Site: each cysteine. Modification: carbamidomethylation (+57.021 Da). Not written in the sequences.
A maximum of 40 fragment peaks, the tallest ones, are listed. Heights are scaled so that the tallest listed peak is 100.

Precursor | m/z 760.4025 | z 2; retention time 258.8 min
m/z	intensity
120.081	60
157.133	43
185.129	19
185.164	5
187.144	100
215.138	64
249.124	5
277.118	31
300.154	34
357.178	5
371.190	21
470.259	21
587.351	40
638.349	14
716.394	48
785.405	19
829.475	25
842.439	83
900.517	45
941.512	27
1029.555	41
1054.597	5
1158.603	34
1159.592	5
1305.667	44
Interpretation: TLFEEAIEGLLER, probability 99%
Modifications: none
Calculated monoisotopic mass: 1518.7930 Da
Matched intensity: 78%
Bonds covered: 7 of 12
Protein match: DnaK protein (PP_4849, Q88DH6)
Species: Pseudomonas putida
Precursor neutral mass: 1518.790 Da
Order taken from the database: T1-L2, G9-R13
Peak annotations:
mz,ion
120.081,imm. F
157.133,internal AI-CO
185.129,internal AI
187.144,a2
215.138,b2
249.124,internal FE-CO
277.118,internal FE
300.154,internal IEG
371.190,internal AIEG
587.351,y5
716.394,y6
829.475,y7
900.517,y8
1029.555,y9
1158.603,y10
1305.667,y11

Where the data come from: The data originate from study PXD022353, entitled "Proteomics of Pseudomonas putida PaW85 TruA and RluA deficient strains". Organism of origin: Pseudomonas putida KT2440. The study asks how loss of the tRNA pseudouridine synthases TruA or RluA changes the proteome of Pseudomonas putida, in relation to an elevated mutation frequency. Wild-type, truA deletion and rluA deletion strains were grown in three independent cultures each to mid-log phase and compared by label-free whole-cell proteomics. Sample details: strain: PaW85 (KT2440 isogenic); material: whole cells; genotype: truA deletion; medium: M9 glucose + casamino acids; time: mid-log phase. Peptides were generated by digestion with trypsin. Recorded on LTQ Orbitrap XL.